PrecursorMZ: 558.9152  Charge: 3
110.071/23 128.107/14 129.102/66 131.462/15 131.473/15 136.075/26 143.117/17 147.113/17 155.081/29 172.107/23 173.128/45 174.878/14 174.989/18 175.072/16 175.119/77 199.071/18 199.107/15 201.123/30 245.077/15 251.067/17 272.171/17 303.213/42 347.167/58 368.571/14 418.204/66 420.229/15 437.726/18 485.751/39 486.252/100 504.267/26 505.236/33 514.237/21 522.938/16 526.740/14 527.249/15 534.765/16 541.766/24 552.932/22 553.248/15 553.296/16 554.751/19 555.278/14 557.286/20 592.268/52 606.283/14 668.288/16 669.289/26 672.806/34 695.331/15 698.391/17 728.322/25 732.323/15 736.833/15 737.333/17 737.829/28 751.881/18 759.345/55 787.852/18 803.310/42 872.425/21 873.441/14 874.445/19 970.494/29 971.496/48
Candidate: NRENC[Carbamidomethyl]ELSDHC[Carbamidomethyl]IK - highly likely, 90%
Chemical formula: C65H107N23O25S2
Matched intensity: 17%
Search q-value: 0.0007
Source protein: Nucleolar protein 8 (NOL8, Q76FK4)
Location: 414-426
Protein's organism: Homo sapiens
Precursor neutral mass: 1673.724 Da
Peak labels:
110.071: immonium H
129.102: y1-H2O
147.113: y1
420.229: y3
514.237: b4
557.286: y4
759.345: y6
803.310: b6
872.425: y7

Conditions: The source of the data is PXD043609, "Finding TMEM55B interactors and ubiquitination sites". Material from Homo sapiens was analysed. Experimental condition: strain: U2OS; material: cells; genotype: overexpression of TMEM55B-GFP; extract: GFP immunoprecipitation, gel bands. The digestion used trypsin. Mass spectrometer: Orbitrap Fusion Lumos. Fragmentation method: HCD.